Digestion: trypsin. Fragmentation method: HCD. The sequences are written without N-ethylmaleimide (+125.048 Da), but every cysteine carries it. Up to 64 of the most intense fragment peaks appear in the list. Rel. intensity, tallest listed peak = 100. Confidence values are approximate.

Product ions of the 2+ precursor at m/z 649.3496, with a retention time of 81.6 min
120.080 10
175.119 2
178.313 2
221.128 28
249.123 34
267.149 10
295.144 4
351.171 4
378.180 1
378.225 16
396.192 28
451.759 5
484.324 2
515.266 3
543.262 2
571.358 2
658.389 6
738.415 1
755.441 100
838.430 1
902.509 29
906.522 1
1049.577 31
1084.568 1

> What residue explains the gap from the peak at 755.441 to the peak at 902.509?
A difference of 147.068 is observed; it matches phenylalanine (F), residue mass 147.068.

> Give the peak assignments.
m/z 120.080: Imm-F
m/z 175.119: y1
m/z 221.128: a2
m/z 249.123: b2
m/z 267.149: internal FF-CO
m/z 295.144: internal FF
m/z 378.180: b3-H2O
m/z 378.225: y7^2
m/z 396.192: b3
m/z 451.759: y8^2
m/z 484.324: y4
m/z 515.266: a4
m/z 543.262: b4
m/z 571.358: y5
m/z 658.389: y6
m/z 738.415: y7-NH3
m/z 755.441: y7
m/z 902.509: y8
m/z 1049.577: y9

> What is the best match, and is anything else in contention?
TFFFPSSPLVR 99%

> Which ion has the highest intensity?
Peak m/z 755.441 -> y7: the last 7 residues (PSSPLVR), charge 1+.

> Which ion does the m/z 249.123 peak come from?
The signal at m/z 249.123 corresponds to b2, namely the first 2 residues (TF), charge 1+.